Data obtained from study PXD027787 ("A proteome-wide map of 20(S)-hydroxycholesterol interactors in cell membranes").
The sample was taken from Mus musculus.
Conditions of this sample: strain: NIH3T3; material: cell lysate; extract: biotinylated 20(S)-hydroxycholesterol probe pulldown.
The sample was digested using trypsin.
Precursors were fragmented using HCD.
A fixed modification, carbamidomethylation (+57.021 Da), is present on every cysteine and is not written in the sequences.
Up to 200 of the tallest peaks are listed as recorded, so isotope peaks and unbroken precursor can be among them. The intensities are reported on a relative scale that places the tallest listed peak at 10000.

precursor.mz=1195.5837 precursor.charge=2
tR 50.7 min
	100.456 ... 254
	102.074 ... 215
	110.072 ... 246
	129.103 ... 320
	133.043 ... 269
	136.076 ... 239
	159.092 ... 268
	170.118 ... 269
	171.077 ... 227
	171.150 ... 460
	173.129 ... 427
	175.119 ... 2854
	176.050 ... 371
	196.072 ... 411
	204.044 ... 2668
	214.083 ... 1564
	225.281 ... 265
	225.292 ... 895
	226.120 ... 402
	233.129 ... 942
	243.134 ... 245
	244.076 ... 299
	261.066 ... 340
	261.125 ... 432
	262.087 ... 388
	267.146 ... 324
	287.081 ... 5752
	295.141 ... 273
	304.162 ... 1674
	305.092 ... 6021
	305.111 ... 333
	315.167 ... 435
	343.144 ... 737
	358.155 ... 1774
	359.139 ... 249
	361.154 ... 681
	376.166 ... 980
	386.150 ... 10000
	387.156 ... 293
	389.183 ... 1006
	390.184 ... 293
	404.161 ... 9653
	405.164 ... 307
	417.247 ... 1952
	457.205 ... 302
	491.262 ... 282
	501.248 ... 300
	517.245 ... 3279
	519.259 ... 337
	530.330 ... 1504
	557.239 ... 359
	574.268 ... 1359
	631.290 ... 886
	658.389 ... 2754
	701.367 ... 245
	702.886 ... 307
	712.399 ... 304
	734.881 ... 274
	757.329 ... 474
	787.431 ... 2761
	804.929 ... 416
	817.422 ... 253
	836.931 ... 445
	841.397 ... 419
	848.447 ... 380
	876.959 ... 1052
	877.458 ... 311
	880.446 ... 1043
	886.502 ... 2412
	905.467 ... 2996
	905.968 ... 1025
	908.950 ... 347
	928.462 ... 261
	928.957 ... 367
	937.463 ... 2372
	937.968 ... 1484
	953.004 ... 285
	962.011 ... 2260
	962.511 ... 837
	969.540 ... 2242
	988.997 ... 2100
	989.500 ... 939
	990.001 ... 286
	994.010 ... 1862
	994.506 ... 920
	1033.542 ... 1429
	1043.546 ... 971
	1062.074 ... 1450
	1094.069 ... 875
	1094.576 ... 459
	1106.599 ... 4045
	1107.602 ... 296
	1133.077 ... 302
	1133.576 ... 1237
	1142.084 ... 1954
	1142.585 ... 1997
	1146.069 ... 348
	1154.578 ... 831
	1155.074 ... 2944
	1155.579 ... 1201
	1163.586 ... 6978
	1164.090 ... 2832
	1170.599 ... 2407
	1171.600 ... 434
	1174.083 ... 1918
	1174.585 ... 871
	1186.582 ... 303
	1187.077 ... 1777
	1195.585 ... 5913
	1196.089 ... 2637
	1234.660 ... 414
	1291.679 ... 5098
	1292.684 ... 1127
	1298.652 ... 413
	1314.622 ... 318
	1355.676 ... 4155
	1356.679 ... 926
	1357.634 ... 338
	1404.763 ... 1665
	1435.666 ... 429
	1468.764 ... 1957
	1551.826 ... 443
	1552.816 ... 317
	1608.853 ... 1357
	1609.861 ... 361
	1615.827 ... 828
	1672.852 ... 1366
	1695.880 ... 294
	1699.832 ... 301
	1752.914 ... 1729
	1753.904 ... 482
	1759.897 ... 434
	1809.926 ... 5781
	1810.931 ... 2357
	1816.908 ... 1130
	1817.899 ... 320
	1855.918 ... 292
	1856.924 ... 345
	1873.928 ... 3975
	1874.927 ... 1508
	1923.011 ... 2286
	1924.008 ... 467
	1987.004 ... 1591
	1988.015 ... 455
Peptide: [Carbamyl]-CTVIGGSGFLGQHM[Oxidation]VEQLLER
Confidence: good, 90%
Mods: carbamylation on the N-terminus and oxidation on M14; Formula: C101H164N30O33S2; Matched intensity: 82%; Backbone bonds with an ion: 20 of 20; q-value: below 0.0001; Protein's organism: Mus musculus; Neutral mass: 2389.153 Da; Residues the ladder does not order: none
Assigned peaks:
- immonium H, 110.072
- immonium C(cam), 133.043
- y1, 175.119
- a1, 176.050
- b1, 204.044
- int. LE, 243.134
- b2-H2O, 287.081
- y2, 304.162
- b2, 305.092
- int. IGGS, 315.167
- a3, 376.166
- b3-H2O, 386.150
- b3-H2O 13C, 387.156
- b3, 404.161
- b3 13C, 405.164
- y3, 417.247
- b4, 517.245
- y4, 530.330
- b5, 574.268
- b6, 631.290
- y5, 658.389
- y12-CH4SO^2, 702.886
- y12^2, 734.881
- b8-H2O, 757.329
- y6, 787.431
- y14-CH4SO^2, 804.929
- y14^2, 836.931
- y15-CH4SO^2, 848.447
- y16-CH4SO^2, 876.959
- y16-CH4SO^2 13C, 877.458
- y15^2, 880.446
- y7, 886.502
- y17-CH4SO^2, 905.467
- y17-CH4SO^2 13C, 905.968
- y16^2, 908.950
- y17-H2O^2, 928.462
- y17-NH3^2, 928.957
- y17^2, 937.463
- y17^2 13C, 937.968
- y18-CH4SO^2, 962.011
- y18-CH4SO^2 13C, 962.511
- y8-CH4SO, 969.540
- y18^2, 994.010
- y18^2 13C, 994.506
- y8, 1033.542
- y19^2, 1043.546
- y20-CH4SO^2, 1062.074
- y20^2, 1094.069
- y20^2 13C, 1094.576
- y9-CH4SO, 1106.599
- y9-CH4SO 13C, 1107.602
- parent-CH4SO^2, 1163.586
- parent-CH4SO^2 13C, 1164.090
- y9, 1170.599
- y9 13C, 1171.600
- parent-H2O^2, 1186.582
- parent-NH3^2, 1187.077
- parent^2, 1195.585
- parent^2 13C, 1196.089
- y10-CH4SO, 1234.660
- y11-CH4SO, 1291.679
- y11-CH4SO 13C, 1292.684
- y10, 1298.652
- y11, 1355.676
- y11 13C, 1356.679
- b13, 1357.634
- y12-CH4SO, 1404.763
- y12, 1468.764
- y13-CH4SO, 1551.826
- y13-CH4SO 13C, 1552.816
- y14-CH4SO, 1608.853
- y14-CH4SO 13C, 1609.861
- y13, 1615.827
- y14, 1672.852
- y15-CH4SO, 1695.880
- y16-CH4SO, 1752.914
- y16-CH4SO 13C, 1753.904
- y15, 1759.897
- y17-CH4SO, 1809.926
- y17-CH4SO 13C, 1810.931
- y16, 1816.908
- y16 13C, 1817.899
- y17-H2O, 1855.918
- y17-H2O 13C, 1856.924
- y17, 1873.928
- y17 13C, 1874.927
- y18-CH4SO, 1923.011
- y18-CH4SO 13C, 1924.008
- y18, 1987.004
- y18 13C, 1988.015